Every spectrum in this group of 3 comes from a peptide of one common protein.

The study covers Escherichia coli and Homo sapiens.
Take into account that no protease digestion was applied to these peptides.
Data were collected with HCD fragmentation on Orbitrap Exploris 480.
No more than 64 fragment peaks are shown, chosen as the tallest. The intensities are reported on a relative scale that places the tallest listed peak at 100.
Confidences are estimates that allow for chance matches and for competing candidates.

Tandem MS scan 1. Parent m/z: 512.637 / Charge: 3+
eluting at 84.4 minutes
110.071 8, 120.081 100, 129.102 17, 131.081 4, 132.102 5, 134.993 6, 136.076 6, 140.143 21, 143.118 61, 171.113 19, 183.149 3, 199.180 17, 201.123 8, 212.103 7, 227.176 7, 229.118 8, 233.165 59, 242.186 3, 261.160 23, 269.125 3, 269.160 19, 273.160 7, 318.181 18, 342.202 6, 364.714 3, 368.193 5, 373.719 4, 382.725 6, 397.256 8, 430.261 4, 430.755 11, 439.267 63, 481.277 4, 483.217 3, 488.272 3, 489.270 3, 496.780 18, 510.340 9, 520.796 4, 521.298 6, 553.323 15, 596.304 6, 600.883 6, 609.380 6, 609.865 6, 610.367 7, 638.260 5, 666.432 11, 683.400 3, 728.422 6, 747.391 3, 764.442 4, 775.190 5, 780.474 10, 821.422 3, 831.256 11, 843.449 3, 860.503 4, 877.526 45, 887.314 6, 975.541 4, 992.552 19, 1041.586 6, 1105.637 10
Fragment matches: y1 +L (132.10); y2 +H (269.16); y3 +K (397.26); y4 +I (510.34); y6 +GV (666.43); y7 +N (780.47); y8 +P (877.53); y8++ (439.27); y9 +D (992.55); y9++ (496.78); y10 +I (1105.64); y10++ (553.32); y11++ +I (609.87); y12++ +F (683.40); b2 +GL (171.11); b3 +F (318.18); y8-NH3 (860.50); y8-NH3++ (430.76); y9-NH3++ (488.27); a2 (143.12); internal II-CO (199.18); internal ID-CO (201.12); internal PN (212.10); internal II (227.18); internal ID (229.12); internal LF-CO (233.17); internal IK (242.19); internal LF (261.16); internal PNG (269.13); internal IID (342.20); internal PNGV (368.19); internal PNGVI (481.28); internal FIID (489.27); H immonium (110.07); F immonium (120.08); y11++ isotope (610.37)
Suggested sequence: GLFIIDPNGVIKHL, 0.99

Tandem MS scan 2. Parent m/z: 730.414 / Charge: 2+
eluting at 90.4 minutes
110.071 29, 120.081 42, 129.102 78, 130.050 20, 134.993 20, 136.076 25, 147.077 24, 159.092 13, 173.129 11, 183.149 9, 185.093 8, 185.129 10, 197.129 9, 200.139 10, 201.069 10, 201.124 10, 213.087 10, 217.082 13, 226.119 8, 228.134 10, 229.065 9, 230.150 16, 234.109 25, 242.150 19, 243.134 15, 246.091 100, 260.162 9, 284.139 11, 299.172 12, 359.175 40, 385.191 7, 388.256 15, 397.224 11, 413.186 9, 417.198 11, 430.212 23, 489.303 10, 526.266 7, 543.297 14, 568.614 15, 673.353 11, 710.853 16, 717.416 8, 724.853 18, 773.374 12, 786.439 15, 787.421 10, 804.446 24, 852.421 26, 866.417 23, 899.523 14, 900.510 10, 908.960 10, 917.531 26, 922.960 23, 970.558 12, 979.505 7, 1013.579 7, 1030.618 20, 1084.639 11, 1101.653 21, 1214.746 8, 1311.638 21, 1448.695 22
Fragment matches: y2 +QI (260.16); y3 +K (388.26); y4 +T (489.30); y6 +DL (717.42); y7 +S (804.45); y8 +L (917.53); y9 +L (1030.62); y10 +A (1101.65); y11 +I (1214.75); b2 +MN (246.09); b3 +I (359.18); b4 +A (430.21); b5 +L (543.30); y2-H2O (242.15); y2-NH3 (243.13); y7-H2O (786.44); y7-NH3 (787.42); y8-H2O (899.52); y8-NH3 (900.51); b2-NH3 (229.07); b4-NH3 (413.19); b5-NH3 (526.27); internal NIA (299.17); internal SDLT (417.20)
Suggested sequence: MNIALLSDLTKQI, 0.99

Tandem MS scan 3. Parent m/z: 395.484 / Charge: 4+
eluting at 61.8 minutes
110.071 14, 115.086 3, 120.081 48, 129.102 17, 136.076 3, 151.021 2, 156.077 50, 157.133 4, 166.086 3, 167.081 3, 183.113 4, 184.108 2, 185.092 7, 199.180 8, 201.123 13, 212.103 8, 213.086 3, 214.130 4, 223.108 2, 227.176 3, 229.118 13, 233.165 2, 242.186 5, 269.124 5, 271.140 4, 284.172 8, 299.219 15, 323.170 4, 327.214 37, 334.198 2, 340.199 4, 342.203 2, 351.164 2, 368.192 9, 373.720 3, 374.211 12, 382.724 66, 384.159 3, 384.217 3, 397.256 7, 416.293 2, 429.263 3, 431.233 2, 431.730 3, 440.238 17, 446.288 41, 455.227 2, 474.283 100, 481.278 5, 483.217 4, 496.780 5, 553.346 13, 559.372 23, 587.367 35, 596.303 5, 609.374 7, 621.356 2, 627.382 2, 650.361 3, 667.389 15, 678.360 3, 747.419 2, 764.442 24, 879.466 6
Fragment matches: y1 +H (156.08); y2 +K (284.17); y3 +I (397.26); y5 +GV (553.35); y6 +N (667.39); y6++ (334.20); y7 +P (764.44); y7++ (382.72); y8 +D (879.47); y8++ (440.24); y9++ +I (496.78); y12++++ +LFI (342.20); b2 +RG (214.13); b3 +L (327.21); b4 +F (474.28); b5 +I (587.37); y6-NH3 (650.36); y7-NH3 (747.42); y7-NH3++ (374.21); y8-H2O++ (431.23); a3 (299.22); a4 (446.29); a5 (559.37); internal PN-CO (184.11); internal DP-CO (185.09); internal II-CO (199.18); internal ID-CO (201.12); internal PN (212.10); internal DP (213.09); internal II (227.18); internal ID (229.12); internal IK (242.19); internal PNG (269.12); internal NGV (271.14); internal PNGV (368.19); internal PNGVI (481.28); internal PNGVIK (609.37); H immonium (110.07); F immonium (120.08)
Suggested sequence: RGLFIIDPNGVIKH, 0.99

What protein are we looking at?
Thioredoxin-dependent peroxide reductase, mitochondrial (PRDX3, P30048, Homo sapiens).

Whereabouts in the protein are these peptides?
MNIALLSDLTKQI (156-168), RGLFIIDPNGVIKH (184-197), GLFIIDPNGVIKHL (185-198).

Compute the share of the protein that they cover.
They account for 28 of the protein's 256 residues (11%).